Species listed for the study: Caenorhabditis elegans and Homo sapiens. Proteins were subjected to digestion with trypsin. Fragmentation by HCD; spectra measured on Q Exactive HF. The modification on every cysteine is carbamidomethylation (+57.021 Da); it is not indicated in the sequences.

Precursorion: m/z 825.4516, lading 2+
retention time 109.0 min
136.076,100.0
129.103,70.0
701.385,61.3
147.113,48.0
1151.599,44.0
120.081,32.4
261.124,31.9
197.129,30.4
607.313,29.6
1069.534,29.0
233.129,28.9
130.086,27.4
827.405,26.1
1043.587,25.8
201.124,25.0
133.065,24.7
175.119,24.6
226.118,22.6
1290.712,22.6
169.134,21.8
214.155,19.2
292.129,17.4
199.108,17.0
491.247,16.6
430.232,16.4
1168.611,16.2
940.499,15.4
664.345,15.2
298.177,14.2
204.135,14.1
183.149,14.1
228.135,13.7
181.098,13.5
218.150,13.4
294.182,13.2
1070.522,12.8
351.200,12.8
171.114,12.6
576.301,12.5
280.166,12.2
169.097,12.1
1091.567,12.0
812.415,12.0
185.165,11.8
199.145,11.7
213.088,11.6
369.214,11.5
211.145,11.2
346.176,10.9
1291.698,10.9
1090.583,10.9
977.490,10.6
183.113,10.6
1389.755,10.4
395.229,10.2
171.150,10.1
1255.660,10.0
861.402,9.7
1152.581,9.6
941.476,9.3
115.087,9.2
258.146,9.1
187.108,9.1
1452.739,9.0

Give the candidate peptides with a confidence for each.
* YPVTVLVRDPDTFK | 99%

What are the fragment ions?
y1 147.113
y2 294.182
y3 395.229
y5 607.313
y8 977.490
y9 1090.583
y11 1290.712
y12 1389.755
b2 261.124
b9 1043.587
b11 1255.660
y1-H2O 129.103
y1-NH3 130.086
y7-NH3 861.402
a2 233.129
int. PVT-H2O 280.166
int. PVT 298.177
immonium F 120.081
immonium Y 136.076

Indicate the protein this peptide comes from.
LiPocalin-Related protein (lpr-3, G5EEA2, Caenorhabditis elegans), residues 509 to 522.

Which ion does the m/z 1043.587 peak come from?
The peak at m/z 1043.587 is the ion b9, which here means the first 9 residues (YPVTVLVRD), charge 1+.

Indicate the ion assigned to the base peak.
mz=136.076; ion=immonium Y; description=the immonium ion of tyrosine